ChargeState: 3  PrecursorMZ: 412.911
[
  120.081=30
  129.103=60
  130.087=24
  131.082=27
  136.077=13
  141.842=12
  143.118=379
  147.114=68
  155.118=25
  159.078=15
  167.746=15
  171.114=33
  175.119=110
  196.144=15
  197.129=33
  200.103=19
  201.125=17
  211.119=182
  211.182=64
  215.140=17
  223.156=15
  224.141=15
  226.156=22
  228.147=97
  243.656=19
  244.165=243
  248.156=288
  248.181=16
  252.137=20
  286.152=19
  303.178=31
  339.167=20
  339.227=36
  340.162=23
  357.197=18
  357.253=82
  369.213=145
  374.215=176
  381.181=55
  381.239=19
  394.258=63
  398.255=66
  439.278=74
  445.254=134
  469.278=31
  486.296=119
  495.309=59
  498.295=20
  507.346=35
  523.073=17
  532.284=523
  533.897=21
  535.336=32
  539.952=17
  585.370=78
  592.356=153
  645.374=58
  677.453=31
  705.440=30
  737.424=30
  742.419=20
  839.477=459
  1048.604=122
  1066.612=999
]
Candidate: GLARPPLSAAQR, 99%
Mods: none | Formula: C53H93N19O15 | Calculated mass: 1235.7099 Da | Bond coverage: 10 of 11 | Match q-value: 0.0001 | From protein: DNA helicase (LOC113503603, A0A7E5WL95) | Species: Trichoplusia ni
Labelled peaks:
[
  120.081=30 (?)
  129.103=60 (?)
  130.087=24 (?)
  131.082=27 (int(SA-CO))
  136.077=13 (?)
  141.842=12 (?)
  143.118=379 (a2)
  147.114=68 (?)
  155.118=25 (?)
  159.078=15 (int(SA))
  167.746=15 (?)
  171.114=33 (b2)
  175.119=110 (y1)
  196.144=15 (?)
  197.129=33 (?)
  200.103=19 (int(AQ))
  201.125=17 (int(LS))
  211.119=182 (?)
  211.182=64 (?)
  215.140=17 (?)
  223.156=15 (?)
  224.141=15 (b3-H2O)
  226.156=22 (?)
  228.147=97 (int(AR))
  243.656=19 (?)
  244.165=243 (?)
  248.156=288 (b5^2+)
  248.181=16 (?)
  252.137=20 (?)
  286.152=19 (y2-NH3)
  303.178=31 (y2)
  339.167=20 (?)
  339.227=36 (?)
  340.162=23 (?)
  357.197=18 (?)
  357.253=82 (?)
  369.213=145 (int(PLSA))
  374.215=176 (y3)
  381.181=55 (?)
  381.239=19 (?)
  394.258=63 (?)
  398.255=66 (b4)
  439.278=74 (?)
  445.254=134 (y4)
  469.278=31 (?)
  486.296=119 (?)
  495.309=59 (b5)
  498.295=20 (y9^2+)
  507.346=35 (?)
  523.073=17 (?)
  532.284=523 (y5)
  533.897=21 (?)
  535.336=32 (?)
  539.952=17 (?)
  585.370=78 (?)
  592.356=153 (b6)
  645.374=58 (y6)
  677.453=31 (?)
  705.440=30 (b7)
  737.424=30 (?)
  742.419=20 (y7)
  839.477=459 (y8)
  1048.604=122 (y10-H2O)
  1066.612=999 (y10)
]

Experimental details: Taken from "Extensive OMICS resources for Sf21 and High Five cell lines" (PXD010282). Species in the dataset: Spodoptera frugiperda and Trichoplusia ni. Proteogenomic resource study building genome assemblies and gene predictions for the insect cell lines Sf21 (Spodoptera frugiperda) and High Five (Trichoplusia ni). Deep proteomes of each cell line were acquired to validate predicted genes; there is no experimental treatment. Experimental condition: strain: High Five; material: cells; extract: tryptic peptides, high pH reversed-phase prefractionated; method: MaxQuant Andromeda peak list, HCD FTMS. Proteins were digested with trypsin. Charge deconvolution was applied to those fragments whose charge was readable.